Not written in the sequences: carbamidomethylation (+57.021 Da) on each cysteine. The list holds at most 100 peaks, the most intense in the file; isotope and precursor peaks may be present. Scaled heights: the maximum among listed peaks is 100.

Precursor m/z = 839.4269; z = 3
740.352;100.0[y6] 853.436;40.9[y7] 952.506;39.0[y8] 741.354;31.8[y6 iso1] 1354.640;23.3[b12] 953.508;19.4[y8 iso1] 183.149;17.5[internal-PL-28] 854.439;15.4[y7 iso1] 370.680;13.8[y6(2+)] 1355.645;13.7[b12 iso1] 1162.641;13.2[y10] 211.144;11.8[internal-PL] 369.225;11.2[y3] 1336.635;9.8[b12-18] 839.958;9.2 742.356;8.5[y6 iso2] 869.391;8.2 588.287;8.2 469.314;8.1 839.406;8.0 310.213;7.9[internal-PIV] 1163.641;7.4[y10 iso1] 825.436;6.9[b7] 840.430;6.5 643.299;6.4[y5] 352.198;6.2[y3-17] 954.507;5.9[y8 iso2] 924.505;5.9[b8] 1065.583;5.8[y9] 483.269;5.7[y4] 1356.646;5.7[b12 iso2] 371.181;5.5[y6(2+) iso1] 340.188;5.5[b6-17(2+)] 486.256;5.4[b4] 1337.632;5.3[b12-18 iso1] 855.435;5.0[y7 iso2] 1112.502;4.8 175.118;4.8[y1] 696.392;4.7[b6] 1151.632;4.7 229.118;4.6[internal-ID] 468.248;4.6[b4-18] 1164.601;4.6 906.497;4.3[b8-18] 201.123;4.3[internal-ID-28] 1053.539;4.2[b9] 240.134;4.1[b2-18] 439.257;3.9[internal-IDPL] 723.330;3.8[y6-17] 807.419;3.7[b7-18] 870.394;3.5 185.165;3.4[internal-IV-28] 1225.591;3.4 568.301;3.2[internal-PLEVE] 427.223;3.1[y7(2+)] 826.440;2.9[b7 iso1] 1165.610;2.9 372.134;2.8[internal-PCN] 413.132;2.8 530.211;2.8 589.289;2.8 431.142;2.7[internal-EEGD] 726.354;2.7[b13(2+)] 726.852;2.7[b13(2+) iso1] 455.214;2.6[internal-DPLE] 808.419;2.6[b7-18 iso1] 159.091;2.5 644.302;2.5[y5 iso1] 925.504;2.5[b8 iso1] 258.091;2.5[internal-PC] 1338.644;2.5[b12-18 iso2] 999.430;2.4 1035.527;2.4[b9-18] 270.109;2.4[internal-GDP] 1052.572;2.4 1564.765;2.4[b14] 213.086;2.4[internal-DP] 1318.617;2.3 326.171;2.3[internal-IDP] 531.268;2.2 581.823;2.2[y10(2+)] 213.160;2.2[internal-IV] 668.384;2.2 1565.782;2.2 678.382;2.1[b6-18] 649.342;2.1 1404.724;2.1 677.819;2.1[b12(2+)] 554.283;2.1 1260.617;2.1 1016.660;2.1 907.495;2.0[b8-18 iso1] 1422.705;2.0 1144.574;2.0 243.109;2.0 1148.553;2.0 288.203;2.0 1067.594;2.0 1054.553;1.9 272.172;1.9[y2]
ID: EKIDPLEVEEGDPIVLPCNPPR
Assignment confidence: 0.90
PTMs: only the fixed ones
Chemical formula: C110H178N28O37S
Calculated mass: 2515.2628 Da
Mass error: -1.6 ppm
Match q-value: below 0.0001
Source protein: Neural cell adhesion molecule L1-like protein (CHL1, A0A6J2CCV9)
Protein's organism: Zalophus californianus
Precursor neutral mass: 2515.259 Da
Residues the ladder does not order: E1-D4, P5-L6, E10-D12

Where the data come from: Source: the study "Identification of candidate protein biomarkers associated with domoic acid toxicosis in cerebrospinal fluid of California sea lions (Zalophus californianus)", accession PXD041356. Organism(s): Zalophus californianus. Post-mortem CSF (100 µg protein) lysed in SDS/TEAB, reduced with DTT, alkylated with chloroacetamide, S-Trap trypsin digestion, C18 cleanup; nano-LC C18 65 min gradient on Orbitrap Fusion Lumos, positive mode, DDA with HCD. Sample details: material: cerebrospinal fluid; setting: stranded animals in rehabilitation, collected post-mortem. The digestion used trypsin. What were the spectra measured on? Orbitrap Fusion Lumos.